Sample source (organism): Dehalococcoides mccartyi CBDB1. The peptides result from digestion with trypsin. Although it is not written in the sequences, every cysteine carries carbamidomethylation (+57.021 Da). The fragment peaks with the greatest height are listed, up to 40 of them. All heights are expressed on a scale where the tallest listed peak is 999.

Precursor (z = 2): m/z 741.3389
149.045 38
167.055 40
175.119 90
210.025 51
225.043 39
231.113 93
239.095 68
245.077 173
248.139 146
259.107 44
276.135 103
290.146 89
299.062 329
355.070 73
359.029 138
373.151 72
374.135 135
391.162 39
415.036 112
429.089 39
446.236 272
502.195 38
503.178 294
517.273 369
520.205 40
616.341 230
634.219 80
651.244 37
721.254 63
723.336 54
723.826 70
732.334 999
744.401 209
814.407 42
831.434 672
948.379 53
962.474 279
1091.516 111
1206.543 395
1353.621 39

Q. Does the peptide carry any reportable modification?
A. Negative.

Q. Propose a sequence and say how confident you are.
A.
1. QFDEMSQVAGVDR - 99%

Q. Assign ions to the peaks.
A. 175.119 = y1; 245.077 = internal DE; 248.139 = a2; 259.107 = b2-NH3; 276.135 = b2; 290.146 = y2; 373.151 = b3-H2O; 374.135 = b3-NH3; 391.162 = b3; 446.236 = y4; 502.195 = b4-H2O; 503.178 = b4-NH3; 517.273 = y5; 520.205 = b4; 616.341 = y6; 634.219 = b5-NH3; 651.244 = b5; 721.254 = b6-NH3; 732.334 = precursor-H2O^2; 744.401 = y7; 814.407 = y8-NH3; 831.434 = y8; 948.379 = b8-NH3; 962.474 = y9; 1091.516 = y10; 1206.543 = y11; 1353.621 = y12

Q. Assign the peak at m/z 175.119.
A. m/z 175.119 is y1: the last residue (R), charge 1+.

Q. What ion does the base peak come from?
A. m/z 732.334 is precursor-H2O^2: the whole peptide after loss of water.